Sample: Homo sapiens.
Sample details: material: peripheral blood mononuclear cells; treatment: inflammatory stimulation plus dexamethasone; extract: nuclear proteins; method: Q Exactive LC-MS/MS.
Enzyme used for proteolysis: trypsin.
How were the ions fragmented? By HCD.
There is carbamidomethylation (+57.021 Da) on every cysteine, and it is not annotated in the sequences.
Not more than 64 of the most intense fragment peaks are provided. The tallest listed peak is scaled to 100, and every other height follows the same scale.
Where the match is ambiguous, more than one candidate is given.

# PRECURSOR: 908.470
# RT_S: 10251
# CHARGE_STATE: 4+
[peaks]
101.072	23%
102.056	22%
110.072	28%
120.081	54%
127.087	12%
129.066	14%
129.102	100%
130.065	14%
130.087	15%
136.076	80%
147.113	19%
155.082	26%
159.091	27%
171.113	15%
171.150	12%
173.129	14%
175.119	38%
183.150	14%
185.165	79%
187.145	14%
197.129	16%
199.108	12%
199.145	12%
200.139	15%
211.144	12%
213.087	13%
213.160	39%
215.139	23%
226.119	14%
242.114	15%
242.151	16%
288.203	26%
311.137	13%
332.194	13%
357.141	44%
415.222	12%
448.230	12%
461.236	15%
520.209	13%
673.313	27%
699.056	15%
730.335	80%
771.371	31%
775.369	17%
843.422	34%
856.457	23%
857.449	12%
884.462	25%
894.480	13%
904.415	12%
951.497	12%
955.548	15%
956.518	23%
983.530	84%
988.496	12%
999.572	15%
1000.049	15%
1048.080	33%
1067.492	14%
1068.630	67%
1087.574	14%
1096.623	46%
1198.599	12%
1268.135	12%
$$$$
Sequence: VILQGRDSNIPGSDYINANYIKNQLLGPDENAK at M+1 [90%]
Mods: none
Formula: C158H253N45O53
Calculated mass: 3628.8485 Da
Cleavages seen: 14 of 32
Source protein: Tyrosine-protein phosphatase non-receptor type 6 (PTPN6, P29350)
Protein positions: 287-319
Precursor neutral mass: 3629.851 Da (M+1 peak)
Marked peaks: 101.072 [immonium Q], 102.056 [immonium E], 129.102 [y1-H2O], 130.087 [y1-NH3], 136.076 [immonium Y], 147.113 [y1], 185.165 [a2], 200.139 [y2-H2O], 213.160 [b2], 242.114 [PGS internal], 332.194 [y3], 357.141 [PGSD internal], 461.236 [y4], 520.209 [PGSDY internal], 673.313 [y6], 730.335 [y7], 843.422 [y8], 894.480 [y16 2+], 951.497 [y17 2+], 956.518 [y9], 983.530 [b9], 988.496 [y27 3+], 1096.623 [b10], 1198.599 [y11]